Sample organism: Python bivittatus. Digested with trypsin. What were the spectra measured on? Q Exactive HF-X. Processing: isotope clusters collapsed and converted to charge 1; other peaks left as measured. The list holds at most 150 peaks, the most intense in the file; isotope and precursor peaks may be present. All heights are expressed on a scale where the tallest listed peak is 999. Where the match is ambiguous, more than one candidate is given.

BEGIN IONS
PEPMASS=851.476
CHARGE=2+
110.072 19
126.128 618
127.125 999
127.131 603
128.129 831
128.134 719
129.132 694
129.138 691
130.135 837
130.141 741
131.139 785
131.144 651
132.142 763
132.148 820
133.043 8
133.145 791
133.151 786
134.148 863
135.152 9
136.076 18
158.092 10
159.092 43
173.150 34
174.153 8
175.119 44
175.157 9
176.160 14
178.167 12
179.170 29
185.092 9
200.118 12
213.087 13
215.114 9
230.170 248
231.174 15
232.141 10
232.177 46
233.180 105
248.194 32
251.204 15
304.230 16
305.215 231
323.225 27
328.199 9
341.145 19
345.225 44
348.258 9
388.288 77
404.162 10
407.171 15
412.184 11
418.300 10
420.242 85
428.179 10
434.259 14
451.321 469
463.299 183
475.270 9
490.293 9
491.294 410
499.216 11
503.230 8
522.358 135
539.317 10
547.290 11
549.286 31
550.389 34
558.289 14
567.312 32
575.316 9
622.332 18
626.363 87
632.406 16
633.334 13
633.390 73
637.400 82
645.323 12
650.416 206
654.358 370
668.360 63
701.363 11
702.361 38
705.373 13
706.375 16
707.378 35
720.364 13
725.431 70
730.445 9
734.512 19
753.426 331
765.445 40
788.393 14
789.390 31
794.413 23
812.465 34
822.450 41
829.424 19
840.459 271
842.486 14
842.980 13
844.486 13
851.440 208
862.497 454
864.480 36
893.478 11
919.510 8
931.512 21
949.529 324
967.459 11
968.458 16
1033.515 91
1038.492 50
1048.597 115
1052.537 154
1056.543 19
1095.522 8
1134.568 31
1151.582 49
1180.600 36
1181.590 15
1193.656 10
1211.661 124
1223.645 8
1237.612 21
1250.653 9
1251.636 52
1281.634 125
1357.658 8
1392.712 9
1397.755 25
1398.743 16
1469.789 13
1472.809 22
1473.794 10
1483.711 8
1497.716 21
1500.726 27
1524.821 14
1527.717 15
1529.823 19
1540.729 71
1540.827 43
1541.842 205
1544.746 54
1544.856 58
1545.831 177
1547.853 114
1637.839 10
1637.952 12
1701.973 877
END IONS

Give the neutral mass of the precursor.
Taking the proton mass 1.00728 off the m/z and then multiplying by 2 gives 1700.937 Da.

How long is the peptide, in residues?
The peptide is 9 residues long.

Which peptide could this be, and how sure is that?
[TMTpro]-WYVSPDQAK[TMTpro] 99%

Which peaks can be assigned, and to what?
127.125	reporter
134.148	reporter
130.135	reporter
128.129	reporter
132.148	reporter
133.145	reporter
133.151	reporter
131.139	reporter
132.142	reporter
130.141	reporter
128.134	reporter
129.132	reporter
129.138	reporter
131.144	reporter
126.128	reporter
127.131	reporter
451.321	y1
862.497	y5
491.294	b1
654.358	b2
753.426	b3
949.529	y6
840.459	b4
305.215	intact tag
650.416	y3
463.299	a1
1052.537	b6
522.358	y2
1211.661	y8
1048.597	y7
626.363	a2
633.390	y3-NH3
725.431	a3
1251.636	b8
159.092	Imm-W
822.450	b4-H2O
765.445	y4
1180.600	b7
812.465	a4
931.512	y6-H2O
341.145	internal-PDQ
136.076	Imm-Y
632.406	y3-H2O
213.087	internal-PD
844.486	y5-H2O
412.184	internal-PDQA
428.179	internal-SPDQ
1193.656	y8-H2O
135.152	reporter
475.270	y6 2+
185.092	internal-SP
1223.645	a8
919.510	b5-H2O

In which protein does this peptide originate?
Arf-GAP domain and FG repeat-containing protein 2 (AGFG2, A0A9F5IV39), residues 57 to 65.